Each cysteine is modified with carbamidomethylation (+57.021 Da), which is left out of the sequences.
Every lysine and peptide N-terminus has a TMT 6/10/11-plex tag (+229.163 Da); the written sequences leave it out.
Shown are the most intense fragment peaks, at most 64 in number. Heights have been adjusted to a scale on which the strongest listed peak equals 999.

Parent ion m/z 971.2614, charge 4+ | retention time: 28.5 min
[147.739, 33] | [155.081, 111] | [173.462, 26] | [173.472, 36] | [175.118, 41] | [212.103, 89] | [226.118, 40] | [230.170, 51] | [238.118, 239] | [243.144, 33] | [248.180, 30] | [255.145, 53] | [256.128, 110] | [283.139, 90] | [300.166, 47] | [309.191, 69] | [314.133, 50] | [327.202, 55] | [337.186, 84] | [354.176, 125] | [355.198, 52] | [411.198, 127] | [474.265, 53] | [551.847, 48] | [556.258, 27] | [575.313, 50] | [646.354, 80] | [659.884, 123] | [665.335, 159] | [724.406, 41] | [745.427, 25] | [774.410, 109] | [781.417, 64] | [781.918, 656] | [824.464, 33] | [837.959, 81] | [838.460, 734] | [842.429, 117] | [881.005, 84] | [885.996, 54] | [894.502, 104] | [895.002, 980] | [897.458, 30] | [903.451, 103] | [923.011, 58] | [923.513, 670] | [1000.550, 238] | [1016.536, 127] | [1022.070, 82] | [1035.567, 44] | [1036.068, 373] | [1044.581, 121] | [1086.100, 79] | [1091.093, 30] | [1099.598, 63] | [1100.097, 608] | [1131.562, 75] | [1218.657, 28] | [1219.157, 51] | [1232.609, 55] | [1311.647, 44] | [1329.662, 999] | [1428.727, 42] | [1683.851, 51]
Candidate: SLSEVKTDEDLIGPGAQPGTVPTDLEQATGLER 0.99
Modified residues: only the fixed ones
Formula: C161[13C]8H279N41[15N]2O60
Cleavages seen: 22 of 32
Organism: Chaetomium thermophilum
Peaks accounted for:
175.118 → y1
474.265 → y4
575.313 → y5
774.410 → y7
903.451 → y8
1016.536 → y9
1131.562 → y10
1232.609 → y11
1329.662 → y12
665.335 → y12^2
1428.727 → y13
1683.851 → y16
842.429 → y16^2
646.354 → b4
745.427 → b5
551.847 → b6^2
659.884 → b8^2
724.406 → b9^2
781.918 → b10^2
838.460 → b11^2
895.002 → b12^2
923.513 → b13^2
1000.550 → b15^2
1036.068 → b16^2
1100.097 → b17^2
1311.647 → y12-18
897.458 → y17-18^2
885.996 → b12-18^2
1091.093 → b17-18^2
1218.657 → b20-18^2
155.081 → internal GP
212.103 → internal GPG
226.118 → internal QP
238.118 → internal PGT-18
256.128 → internal PGT
283.139 → internal QPG
314.133 → internal PTD
354.176 → internal PGAQ
355.198 → internal PGTV
556.258 → internal PTDLE
230.170 → intact tag
1219.157 → b20-18^2 M+1

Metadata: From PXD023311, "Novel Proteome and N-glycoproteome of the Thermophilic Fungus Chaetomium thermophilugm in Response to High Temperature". Source species: Thermochaetoides thermophila. Experimental condition: strain: CGMCC 3.17990; material: mycelium; medium: CCM medium; time: 3 days growth; temperature: 30, 50 and 55 °C mixed in one TMT set; fraction: 9. Digestion of the proteins employed trypsin. The instrument was Q Exactive Plus, and the fragmentation method was HCD.